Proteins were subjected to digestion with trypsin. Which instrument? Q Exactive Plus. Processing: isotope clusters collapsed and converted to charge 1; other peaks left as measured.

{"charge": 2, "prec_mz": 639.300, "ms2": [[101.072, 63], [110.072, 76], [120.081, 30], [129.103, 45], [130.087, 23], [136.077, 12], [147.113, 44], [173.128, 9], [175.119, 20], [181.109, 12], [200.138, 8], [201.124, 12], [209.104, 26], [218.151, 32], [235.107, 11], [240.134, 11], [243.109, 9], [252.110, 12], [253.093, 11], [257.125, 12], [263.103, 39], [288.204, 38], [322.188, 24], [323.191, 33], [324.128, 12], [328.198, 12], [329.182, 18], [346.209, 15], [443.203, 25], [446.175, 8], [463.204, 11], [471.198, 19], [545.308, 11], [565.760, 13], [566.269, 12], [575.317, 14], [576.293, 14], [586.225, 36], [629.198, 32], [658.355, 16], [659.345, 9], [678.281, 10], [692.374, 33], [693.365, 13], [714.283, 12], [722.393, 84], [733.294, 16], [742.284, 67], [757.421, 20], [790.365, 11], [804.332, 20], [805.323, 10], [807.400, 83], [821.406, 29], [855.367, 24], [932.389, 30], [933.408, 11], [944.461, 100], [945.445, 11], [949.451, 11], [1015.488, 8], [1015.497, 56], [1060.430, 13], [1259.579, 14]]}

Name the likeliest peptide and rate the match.
* FDAHDFAQQAK, 99%

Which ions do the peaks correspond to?
147.113 is y1+; 218.151 is y2+; 346.209 is y3+; 545.308 is y5+; 692.374 is y6+; 807.400 is y7+; 944.461 is y8+; 1015.497 is y9+; 565.760 is y10++; 263.103 is b2+; 471.198 is b4+; 586.225 is b5+; 733.294 is b6+; 804.332 is b7+; 932.389 is b8+; 129.103 is y1-H2O+; 130.087 is y1-NH3+; 200.138 is y2-H2O+; 201.124 is y2-NH3+; 328.198 is y3-H2O+; 329.182 is y3-NH3+; 790.365 is y7-NH3+; 235.107 is a2+; 443.203 is a4+; 181.109 is int AH-CO; 209.104 is int AH; 253.093 is int HD; 257.125 is int QQ; 324.128 is int DAH; 101.072 is immonium Q; 110.072 is immonium H; 120.081 is immonium F

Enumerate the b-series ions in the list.
b2, b4, b5, b6, b7 and b8.

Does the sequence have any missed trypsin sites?
No site was missed.

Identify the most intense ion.
The identity of the m/z 944.461 peak is y8+: the last 8 residues (HDFAQQAK), charge 1+.

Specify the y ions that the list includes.
y1, y2, y3, y5, y6, y7, y8, y9 and y10.